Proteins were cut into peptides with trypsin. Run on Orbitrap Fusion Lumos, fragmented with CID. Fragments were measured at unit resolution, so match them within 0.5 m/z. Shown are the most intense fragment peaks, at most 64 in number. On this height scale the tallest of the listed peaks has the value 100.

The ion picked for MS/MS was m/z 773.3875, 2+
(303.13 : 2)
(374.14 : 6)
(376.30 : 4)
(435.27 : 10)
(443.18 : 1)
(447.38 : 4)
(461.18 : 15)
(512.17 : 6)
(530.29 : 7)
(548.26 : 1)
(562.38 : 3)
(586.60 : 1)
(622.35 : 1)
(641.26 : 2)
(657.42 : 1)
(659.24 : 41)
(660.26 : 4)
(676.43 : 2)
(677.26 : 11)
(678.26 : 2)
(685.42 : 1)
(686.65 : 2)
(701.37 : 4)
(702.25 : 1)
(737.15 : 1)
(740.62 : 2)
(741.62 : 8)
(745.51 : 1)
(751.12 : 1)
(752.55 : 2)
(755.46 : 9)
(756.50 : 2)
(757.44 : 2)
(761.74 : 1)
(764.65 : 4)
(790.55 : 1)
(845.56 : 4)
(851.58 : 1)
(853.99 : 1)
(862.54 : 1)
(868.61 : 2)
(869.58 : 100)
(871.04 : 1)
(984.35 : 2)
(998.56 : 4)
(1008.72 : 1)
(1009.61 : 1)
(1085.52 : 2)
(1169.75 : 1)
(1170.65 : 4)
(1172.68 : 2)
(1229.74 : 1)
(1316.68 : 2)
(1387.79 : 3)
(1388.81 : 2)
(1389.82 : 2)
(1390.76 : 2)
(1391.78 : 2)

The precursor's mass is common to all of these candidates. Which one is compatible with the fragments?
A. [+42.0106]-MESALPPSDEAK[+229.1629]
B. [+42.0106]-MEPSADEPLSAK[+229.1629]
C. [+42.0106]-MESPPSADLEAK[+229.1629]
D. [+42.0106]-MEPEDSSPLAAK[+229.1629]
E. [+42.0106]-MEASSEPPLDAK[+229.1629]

E
Ion types: b and y; matched: 8 for A, 7 for B, 7 for C, 6 for D and 19 for E.

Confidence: 99%
Peak identities: 303.13 (b(2)); 374.14 (b(3)); 376.30 (y(1)); 435.27 (y(6)²⁺); 447.38 (y(2)); 461.18 (b(4)); 530.29 (b(5)-H2O); 562.38 (y(3)); 659.24 (b(6)-H2O); 677.26 (b(6)); 678.26 (b(6) isotope); 755.46 (y(5)-NH3); 756.50 (y(5)-NH3 isotope); 764.65 (precursor-H2O²⁺); 869.58 (y(6)); 998.56 (y(7)); 1085.52 (y(8)); 1170.65 (b(11))